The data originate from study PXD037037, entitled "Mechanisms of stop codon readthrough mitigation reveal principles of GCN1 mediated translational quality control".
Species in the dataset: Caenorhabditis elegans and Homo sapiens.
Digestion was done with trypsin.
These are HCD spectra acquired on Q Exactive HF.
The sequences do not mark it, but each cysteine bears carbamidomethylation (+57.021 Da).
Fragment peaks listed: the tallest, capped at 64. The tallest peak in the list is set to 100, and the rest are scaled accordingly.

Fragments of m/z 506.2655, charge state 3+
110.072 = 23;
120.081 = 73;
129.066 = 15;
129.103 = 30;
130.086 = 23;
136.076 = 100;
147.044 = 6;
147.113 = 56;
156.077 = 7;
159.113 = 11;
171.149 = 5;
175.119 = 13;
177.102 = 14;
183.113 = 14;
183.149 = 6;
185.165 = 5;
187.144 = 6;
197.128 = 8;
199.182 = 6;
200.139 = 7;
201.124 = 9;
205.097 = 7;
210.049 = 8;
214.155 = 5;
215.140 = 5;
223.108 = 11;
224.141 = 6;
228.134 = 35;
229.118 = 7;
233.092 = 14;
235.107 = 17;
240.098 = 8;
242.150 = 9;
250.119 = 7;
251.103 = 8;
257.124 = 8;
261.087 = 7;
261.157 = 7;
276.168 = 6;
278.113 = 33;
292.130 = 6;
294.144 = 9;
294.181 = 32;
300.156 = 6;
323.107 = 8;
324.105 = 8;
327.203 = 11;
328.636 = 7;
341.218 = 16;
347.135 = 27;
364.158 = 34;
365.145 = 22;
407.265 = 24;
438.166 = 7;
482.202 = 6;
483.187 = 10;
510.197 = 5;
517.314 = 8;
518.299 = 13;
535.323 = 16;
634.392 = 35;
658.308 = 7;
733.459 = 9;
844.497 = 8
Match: YNSYQQVVQLFK
Confidence: 99%
Modified residues: none; Monoisotopic mass: 1515.7722 Da; Matched intensity: 68%; Cleavages seen: 8 of 11; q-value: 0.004; Measured neutral mass: 1515.775 Da; Residues whose order the peaks leave open: Y1-N2, Y4-Q6
Peak annotations:
y1 147.113
y2 294.181
y3 407.265
y4 535.323
y5 634.392
y6 733.459
b2 278.113
b3 365.145
y1-H2O 129.103
y1-NH3 130.086
y2-H2O 276.168
y4-H2O 517.314
y4-NH3 518.299
y7-NH3 844.497
b2-NH3 261.087
b3-H2O 347.135
b4-H2O 510.197
a2 250.119
int QV-CO 200.139
int QL-CO 214.155
int SY-CO 223.108
int QV 228.134
int SY-H2O 233.092
int QL 242.150
int SY 251.103
int QQ 257.124
int YQ 292.130
int QVV 327.203
int VQL 341.218
F immonium 120.081
Y immonium 136.076